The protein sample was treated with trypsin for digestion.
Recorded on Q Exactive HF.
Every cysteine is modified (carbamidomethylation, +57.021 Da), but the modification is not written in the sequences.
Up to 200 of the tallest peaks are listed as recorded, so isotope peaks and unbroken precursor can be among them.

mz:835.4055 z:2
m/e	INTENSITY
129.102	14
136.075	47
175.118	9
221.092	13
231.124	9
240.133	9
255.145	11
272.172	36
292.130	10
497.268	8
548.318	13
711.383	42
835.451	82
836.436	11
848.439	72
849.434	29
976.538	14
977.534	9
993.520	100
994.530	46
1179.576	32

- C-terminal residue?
  The residue is arginine (R).

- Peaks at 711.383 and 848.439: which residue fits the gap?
  Spacing 137.056 -> histidine (H), residue mass 137.059.

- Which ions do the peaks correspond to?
  y1 175.118
y2 272.172
y4 548.318
y5 711.383
y6 848.439
y7 976.538
b2 221.092
y2-NH3 255.145
imm(Y) 136.075
y7 13C 977.534

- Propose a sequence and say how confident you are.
  YGTDEQKHYYLPR (0.99)

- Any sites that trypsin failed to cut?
  missed=1; after K7.

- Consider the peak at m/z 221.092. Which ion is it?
  Assignment for m/z 221.092: b2, i.e. the first 2 residues (YG), charge 1+.

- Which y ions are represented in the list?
  y1, y2, y4, y5, y6 and y7.

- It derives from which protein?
  Acyl-coenzyme A dehydrogenase (SAMN04488557_4122, A0A1I7NWQ1, Hyphomicrobium facile), residues 259 to 271 (not unique: other genes encoding it, 1).